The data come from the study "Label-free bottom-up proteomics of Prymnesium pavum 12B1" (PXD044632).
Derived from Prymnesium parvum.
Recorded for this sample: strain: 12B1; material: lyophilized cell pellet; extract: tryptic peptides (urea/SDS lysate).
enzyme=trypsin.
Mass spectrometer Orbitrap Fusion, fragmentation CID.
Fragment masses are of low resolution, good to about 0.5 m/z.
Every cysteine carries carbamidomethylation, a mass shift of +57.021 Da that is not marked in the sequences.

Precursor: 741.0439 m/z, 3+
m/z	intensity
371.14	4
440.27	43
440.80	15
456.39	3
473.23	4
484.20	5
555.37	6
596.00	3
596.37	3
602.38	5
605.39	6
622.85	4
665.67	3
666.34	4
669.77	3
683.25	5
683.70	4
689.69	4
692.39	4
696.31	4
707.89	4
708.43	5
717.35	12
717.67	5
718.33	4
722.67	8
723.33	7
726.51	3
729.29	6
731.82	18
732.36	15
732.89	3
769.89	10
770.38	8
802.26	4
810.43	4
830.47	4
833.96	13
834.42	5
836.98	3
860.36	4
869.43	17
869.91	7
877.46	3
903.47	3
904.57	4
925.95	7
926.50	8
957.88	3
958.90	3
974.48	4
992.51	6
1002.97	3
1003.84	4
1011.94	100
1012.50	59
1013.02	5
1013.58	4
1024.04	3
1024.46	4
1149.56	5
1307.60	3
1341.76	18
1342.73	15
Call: VVGDLAQFM[Oxidation]TANKLDEAQVR
Reliability: 99%
Modified residues: oxidation on M9; Formula: C95H157N27O32S; Calculated monoisotopic mass: 2220.1209 Da; Mass error: -4.9 ppm; Cleavages seen: 11 of 19; Protein match: Pyruvate carboxylase (AB1Y20_000691, A0AB34K658); Taxon: Prymnesium parvum; Residues whose order the peaks leave open: G3-D4, F8-M9, T10-A11, N12-L14, A17-V19
Labelled peaks: {"b4": 371.14, "y4": 473.23, "b5": 484.20, "b6": 555.37, "y5": 602.38, "y11^2": 622.85, "b7-NH3": 666.34, "b7": 683.25, "y6": 717.35, "y13^2": 769.89, "b15^2": 810.43, "y14^2": 833.96, "y15^2": 869.43, "y16^2": 925.95, "y18^2": 1011.94, "b19^2": 1024.04, "b11": 1149.56}